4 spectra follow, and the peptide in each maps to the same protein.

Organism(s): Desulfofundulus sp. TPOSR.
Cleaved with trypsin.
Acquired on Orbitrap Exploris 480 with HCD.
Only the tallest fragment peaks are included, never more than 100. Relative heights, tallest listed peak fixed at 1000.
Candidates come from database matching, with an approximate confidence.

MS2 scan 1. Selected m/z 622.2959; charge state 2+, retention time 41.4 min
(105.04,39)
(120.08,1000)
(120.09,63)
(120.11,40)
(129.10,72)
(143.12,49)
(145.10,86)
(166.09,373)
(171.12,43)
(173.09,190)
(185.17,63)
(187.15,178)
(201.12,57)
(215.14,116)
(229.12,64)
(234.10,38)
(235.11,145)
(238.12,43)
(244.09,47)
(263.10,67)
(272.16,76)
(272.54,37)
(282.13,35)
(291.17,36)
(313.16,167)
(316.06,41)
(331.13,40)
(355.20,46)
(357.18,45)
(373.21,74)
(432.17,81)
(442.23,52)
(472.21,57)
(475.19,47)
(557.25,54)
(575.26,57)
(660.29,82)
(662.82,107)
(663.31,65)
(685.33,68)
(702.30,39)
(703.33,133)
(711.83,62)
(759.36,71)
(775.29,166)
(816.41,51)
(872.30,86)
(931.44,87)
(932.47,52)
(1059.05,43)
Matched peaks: 120.08 imm F | 143.12 int. AV-CO | 145.10 a2 | 166.09 y1 | 171.12 int. AV | 173.09 b2 | 201.12 int. VT | 229.12 int. ID | 235.11 int. DF-CO | 244.09 int. DQ | 263.10 int. DF | 272.16 b3 | 313.16 y2 | 331.13 int. SDQ | 355.20 b4-H2O | 357.18 int. DQI | 373.21 b4 | 432.17 int. TSDQ | 442.23 b5-H2O | 472.21 int. DQID | 557.25 b6-H2O | 575.26 b6 | 703.33 b7 | 816.41 b8 | 931.44 b9
Suggested sequence: TAVTSDQIDFF
Estimated confidence: 90%

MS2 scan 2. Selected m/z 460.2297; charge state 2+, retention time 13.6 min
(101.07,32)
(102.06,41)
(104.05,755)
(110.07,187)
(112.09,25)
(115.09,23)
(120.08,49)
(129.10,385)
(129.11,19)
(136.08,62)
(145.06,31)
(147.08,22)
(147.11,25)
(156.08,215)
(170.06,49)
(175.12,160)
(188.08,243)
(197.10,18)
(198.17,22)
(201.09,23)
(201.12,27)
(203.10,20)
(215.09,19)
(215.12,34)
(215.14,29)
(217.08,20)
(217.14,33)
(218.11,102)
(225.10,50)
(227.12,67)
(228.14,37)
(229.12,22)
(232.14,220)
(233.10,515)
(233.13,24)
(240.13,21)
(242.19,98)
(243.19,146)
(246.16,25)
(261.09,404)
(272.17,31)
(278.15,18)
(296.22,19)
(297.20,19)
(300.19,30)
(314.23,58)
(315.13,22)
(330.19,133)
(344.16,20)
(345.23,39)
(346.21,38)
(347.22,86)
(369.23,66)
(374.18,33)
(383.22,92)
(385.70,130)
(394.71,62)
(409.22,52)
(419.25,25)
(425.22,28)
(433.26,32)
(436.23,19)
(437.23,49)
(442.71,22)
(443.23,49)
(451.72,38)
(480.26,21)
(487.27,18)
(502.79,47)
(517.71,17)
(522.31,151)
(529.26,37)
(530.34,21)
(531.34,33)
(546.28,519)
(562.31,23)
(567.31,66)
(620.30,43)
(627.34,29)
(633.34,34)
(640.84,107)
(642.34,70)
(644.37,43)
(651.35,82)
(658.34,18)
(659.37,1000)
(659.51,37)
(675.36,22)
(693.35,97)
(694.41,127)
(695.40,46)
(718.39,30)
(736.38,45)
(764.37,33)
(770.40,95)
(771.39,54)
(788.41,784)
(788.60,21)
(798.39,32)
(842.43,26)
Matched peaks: 102.06 imm E | 104.05 imm M | 110.07 imm H | 112.09 imm R-NH3 | 129.11 imm R | 136.08 imm Y | 156.08 y1 | 227.12 y2 | 233.10 a2 | 261.09 b2 | 330.19 y5(2+) | 374.18 b3 | 383.22 y3 | 385.70 y6-H2O(2+) | 394.71 y6(2+) | 433.26 int. LYR | 529.26 y4-NH3 | 546.28 y4 | 562.31 int. ELYR | 642.34 y5-NH3 | 659.37 y5 | 693.35 b5 | 770.40 y6-H2O | 788.41 y6
Suggested sequence: MELYRAH
Estimated confidence: 99%

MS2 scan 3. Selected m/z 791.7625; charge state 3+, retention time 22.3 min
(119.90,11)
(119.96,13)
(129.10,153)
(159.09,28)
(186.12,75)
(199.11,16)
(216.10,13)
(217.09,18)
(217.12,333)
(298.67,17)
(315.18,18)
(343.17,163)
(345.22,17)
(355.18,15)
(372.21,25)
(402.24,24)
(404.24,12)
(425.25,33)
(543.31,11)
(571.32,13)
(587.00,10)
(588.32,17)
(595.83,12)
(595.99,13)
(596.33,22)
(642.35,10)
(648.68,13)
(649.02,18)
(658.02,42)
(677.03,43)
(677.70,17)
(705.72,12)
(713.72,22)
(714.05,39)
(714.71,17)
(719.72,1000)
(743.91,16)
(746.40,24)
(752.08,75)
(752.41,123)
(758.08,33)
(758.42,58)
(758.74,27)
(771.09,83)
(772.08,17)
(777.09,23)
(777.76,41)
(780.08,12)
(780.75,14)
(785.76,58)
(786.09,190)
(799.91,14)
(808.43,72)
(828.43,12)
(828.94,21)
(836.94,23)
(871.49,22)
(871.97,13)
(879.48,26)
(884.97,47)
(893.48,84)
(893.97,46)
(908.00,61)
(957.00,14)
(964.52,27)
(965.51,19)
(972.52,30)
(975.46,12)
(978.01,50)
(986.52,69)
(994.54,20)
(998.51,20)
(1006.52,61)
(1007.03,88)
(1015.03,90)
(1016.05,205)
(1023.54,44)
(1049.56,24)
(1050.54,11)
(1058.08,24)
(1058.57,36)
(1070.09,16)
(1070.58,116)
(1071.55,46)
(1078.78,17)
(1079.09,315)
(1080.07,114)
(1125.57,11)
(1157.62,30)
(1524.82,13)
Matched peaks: 159.09 imm W | 186.12 int. GK | 199.11 y2-H2O | 217.12 y2 | 298.67 b5(2+) | 315.18 a3 | 343.17 b3 | 345.22 y3 | 372.21 int. WGK | 402.24 y4 | 425.25 b7(2+) | 588.32 y5 | 595.83 b10(2+) | 596.33 b5 | 677.70 y18(3+) | 743.91 b13(2+) | 758.42 y7 | 785.76 precursor-H2O(3+) | 786.09 precursor-NH3(3+) | 799.91 b14-NH3(2+) | 808.43 b14(2+) | 828.43 b15-NH3(2+) | 836.94 b15(2+) | 884.97 b16-NH3(2+) | 893.48 b16(2+) | 978.01 b17-NH3(2+) | 986.52 b17(2+) | 1006.52 b18-NH3(2+) | 1007.03 b18-NH3(2+)+i | 1015.03 b18(2+) | 1016.05 y18(2+) | 1070.58 b19-NH3(2+) | 1079.09 b19(2+)
Suggested sequence: RGEPRPRPPFPAQEGLWGKPT
Estimated confidence: 99%

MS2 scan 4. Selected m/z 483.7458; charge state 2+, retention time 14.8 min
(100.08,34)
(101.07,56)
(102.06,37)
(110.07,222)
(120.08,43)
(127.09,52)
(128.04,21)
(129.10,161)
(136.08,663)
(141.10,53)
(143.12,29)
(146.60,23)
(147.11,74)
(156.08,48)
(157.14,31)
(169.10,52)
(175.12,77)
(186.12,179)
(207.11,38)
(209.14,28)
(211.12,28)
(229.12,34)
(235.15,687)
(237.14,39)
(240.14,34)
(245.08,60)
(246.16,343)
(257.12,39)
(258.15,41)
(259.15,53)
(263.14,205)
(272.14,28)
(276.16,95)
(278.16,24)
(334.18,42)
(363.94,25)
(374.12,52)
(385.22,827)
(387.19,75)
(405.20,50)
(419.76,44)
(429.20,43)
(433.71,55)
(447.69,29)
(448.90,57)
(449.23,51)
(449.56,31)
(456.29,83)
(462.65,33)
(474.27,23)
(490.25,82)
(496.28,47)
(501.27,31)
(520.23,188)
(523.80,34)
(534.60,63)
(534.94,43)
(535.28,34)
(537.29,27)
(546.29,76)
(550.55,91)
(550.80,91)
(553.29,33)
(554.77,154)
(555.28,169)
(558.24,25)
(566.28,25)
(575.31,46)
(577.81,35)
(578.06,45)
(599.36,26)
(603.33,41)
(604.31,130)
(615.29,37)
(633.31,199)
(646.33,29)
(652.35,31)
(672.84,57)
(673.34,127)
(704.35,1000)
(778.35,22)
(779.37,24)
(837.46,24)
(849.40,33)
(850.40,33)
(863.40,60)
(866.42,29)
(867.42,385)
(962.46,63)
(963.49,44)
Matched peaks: 102.06 imm E | 129.10 y1-H2O | 136.08 imm Y | 147.11 y1 | 229.12 int. ID | 235.15 a2 | 245.08 int. DE | 258.15 y2-H2O | 263.14 b2 | 276.16 y2 | 334.18 b3 | 374.12 int. DEE | 387.19 y3-H2O | 405.20 y3 | 429.20 int. AIDE | 520.23 y4 | 633.31 y5 | 704.35 y6 | 849.40 y7-H2O | 850.40 y7-H2O+i | 867.42 y7
Suggested sequence: VYAIDEEK
Estimated confidence: 99%

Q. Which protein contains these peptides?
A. NAD(P)-dependent iron-only hydrogenase diaphorase component flavoprotein (SAMN02745219_01251, A0A1M6EML6, Desulfofundulus thermosubterraneus).

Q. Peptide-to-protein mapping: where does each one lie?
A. MELYRAH (1-7), TAVTSDQIDFF (102-112), RGEPRPRPPFPAQEGLWGKPT (298-318), VYAIDEEK (541-548).

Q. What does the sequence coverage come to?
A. They cover 47 of 597 residues (8%).